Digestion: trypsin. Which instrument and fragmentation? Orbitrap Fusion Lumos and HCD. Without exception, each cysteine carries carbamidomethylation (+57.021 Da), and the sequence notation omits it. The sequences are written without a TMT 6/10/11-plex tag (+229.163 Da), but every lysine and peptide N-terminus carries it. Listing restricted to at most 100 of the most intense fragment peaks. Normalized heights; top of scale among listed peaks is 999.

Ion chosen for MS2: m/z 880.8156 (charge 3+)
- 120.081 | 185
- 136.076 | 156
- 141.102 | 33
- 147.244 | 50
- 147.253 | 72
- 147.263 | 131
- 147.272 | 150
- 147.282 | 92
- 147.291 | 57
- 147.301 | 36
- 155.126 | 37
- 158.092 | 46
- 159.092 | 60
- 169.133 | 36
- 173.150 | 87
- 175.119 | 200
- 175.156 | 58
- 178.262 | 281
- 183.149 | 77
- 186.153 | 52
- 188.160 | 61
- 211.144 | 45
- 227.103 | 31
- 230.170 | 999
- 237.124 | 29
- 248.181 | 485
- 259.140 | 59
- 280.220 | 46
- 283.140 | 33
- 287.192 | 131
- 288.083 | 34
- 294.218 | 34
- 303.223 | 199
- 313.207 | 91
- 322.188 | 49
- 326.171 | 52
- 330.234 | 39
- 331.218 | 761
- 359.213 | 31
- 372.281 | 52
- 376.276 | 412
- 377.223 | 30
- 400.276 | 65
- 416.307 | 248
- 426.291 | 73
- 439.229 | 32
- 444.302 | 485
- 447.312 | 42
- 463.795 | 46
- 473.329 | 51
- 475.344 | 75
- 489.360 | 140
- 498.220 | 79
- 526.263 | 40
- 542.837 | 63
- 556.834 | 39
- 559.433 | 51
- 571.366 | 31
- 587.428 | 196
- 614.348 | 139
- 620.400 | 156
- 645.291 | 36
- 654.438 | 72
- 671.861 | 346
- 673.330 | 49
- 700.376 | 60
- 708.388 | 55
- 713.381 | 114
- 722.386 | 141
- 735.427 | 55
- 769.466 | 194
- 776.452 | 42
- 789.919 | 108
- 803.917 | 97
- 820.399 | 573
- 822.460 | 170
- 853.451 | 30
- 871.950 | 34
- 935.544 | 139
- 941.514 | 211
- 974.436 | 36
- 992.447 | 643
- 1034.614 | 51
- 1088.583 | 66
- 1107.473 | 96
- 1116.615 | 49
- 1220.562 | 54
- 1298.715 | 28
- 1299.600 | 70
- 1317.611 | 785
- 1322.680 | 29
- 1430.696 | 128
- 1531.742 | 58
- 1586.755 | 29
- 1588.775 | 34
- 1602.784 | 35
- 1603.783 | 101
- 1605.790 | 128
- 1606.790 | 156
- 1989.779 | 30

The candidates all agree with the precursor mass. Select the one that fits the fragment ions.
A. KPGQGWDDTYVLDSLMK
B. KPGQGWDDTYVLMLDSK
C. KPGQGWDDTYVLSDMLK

C. Matched b and y ions: 15 for A, 14 for B and 17 for C.

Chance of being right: 99%
Interpreted peaks:
y1+ +K	376.276
y2+ +L	489.360
y3+ +M	620.400
y4+ +D	735.427
y5+ +S	822.460
y6+ +L	935.544
y7+ +V	1034.614
y9+ +TY	1298.715
b1+ +K	587.428
b1++	294.218
b5++	463.795
b6++ +W	556.834
b7++ +D	614.348
b8++ +D	671.861
b9++ +T	722.386
b10++ +Y	803.917
b11++ +V	853.451
y4-H2O++	359.213
b9-H2O++	713.381
a1+	559.433
int. PGQ	283.140
Y immonium	136.076
W immonium	159.092
whole tag	230.170
Another precursor seems to contribute: TIPIDGDFFSYTR, 2+, precursor 880.96. Ions: y1+ 175.119, y3+ 439.229, b2+ 444.302, y4+ 526.263, b4+ 654.438, y5+ 673.330, b5+ 769.466, y6+ 820.399, b7+ 941.514, y8+ 992.447, b8+ 1088.583, y9+ 1107.473, y10+ 1220.562, y11+ 1317.611, b10+ 1322.680, y12+ 1430.696